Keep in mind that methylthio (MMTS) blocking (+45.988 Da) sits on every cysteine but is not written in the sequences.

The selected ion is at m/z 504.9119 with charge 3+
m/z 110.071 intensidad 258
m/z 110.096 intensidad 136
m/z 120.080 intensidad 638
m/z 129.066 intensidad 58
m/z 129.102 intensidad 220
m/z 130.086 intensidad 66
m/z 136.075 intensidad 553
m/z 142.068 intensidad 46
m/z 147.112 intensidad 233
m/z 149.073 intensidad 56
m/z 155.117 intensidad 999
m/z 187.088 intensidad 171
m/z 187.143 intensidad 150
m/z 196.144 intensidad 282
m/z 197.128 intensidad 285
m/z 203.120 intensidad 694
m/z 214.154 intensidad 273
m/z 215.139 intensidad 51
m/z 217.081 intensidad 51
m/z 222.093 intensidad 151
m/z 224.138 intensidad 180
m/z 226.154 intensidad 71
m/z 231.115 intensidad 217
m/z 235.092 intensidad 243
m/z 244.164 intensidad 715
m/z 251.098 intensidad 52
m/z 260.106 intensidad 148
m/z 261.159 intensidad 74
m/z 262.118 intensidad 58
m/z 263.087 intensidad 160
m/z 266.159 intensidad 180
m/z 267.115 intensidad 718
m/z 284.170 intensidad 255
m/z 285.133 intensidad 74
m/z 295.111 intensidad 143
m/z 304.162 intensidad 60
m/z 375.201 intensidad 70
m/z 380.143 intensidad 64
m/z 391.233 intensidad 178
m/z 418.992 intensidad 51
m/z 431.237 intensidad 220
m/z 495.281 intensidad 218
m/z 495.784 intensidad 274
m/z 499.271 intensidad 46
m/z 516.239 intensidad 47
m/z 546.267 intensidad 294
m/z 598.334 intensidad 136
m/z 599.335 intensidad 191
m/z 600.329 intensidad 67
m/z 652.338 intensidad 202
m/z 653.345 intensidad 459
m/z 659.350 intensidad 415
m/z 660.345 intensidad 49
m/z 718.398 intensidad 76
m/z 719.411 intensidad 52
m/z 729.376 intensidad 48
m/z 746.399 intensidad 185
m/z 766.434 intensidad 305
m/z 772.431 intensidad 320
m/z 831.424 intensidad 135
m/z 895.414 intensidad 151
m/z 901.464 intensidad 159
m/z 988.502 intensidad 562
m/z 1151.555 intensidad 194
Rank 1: VMMYSEILDFHK [near certain]
Mods: none
Formula: C69H105N15O19S2
Precursor error: -0.9 ppm
Organism: Saccharomyces cerevisiae
Order not shown by the fragments: V1-M2
Peak annotations: 110.071 H immonium | 120.080 F immonium | 129.102 y1-H2O | 130.086 y1-NH3 | 136.075 Y immonium | 147.112 y1 | 203.120 a2 | 231.115 b2 | 266.159 y2-H2O | 284.170 y2 | 380.143 internal YSE | 431.237 y3 | 546.267 y4 | 659.350 y5 | 772.431 y6 | 901.464 y7 | 988.502 y8 | 1151.555 y9

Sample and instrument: The sample was taken from Saccharomyces cerevisiae. Cleavage enzyme: trypsin. Data were collected on Q Exactive.